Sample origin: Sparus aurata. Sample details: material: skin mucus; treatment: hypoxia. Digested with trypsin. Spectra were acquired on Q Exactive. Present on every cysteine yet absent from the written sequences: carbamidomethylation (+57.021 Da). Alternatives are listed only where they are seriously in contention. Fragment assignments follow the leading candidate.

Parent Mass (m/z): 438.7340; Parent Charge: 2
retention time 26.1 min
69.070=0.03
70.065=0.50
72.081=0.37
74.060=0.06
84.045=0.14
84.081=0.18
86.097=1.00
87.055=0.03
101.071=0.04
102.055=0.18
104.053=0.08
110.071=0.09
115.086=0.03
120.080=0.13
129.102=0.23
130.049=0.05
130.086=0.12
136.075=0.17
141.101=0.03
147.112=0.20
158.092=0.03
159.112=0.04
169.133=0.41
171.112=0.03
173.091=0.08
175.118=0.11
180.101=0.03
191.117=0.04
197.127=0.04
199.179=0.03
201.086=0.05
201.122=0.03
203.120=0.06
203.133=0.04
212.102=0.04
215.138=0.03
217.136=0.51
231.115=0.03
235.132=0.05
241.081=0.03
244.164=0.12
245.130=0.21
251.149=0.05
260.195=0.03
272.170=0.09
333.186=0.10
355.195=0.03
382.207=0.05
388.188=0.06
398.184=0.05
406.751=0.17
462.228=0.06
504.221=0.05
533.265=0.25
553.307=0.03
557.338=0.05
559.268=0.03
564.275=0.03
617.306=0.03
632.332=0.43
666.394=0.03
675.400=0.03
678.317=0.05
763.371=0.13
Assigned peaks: 72.081 [imm(V)] | 74.060 [imm(T)] | 84.045 [imm(E-H2O)] | 86.097 [imm(L/I)] | 102.055 [imm(E)] | 104.053 [imm(M)] | 158.092 [y1-NH3] | 171.112 [VA internal] | 173.091 [AE-CO internal] | 175.118 [y1] | 201.086 [AE internal] | 203.120 [MV-CO internal] | 217.136 [a2] | 231.115 [MV internal] | 245.130 [b2] | 333.186 [y3] | 462.228 [y4] | 533.265 [y5] | 632.332 [y6] | 763.371 [y7]
Peptide call: IMVAEGTR
How sure: confident, 99%
Molecular formula: C36H65N11O12S; Error: -0.0 ppm; Intensity explained: 52%; Bonds covered: 6 of 7; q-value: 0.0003; From protein: Acetyltransferase component of pyruvate dehydrogenase complex (DLAT, A0A671VAA6); Taxon: Sparus aurata; Measured neutral mass: 875.453 Da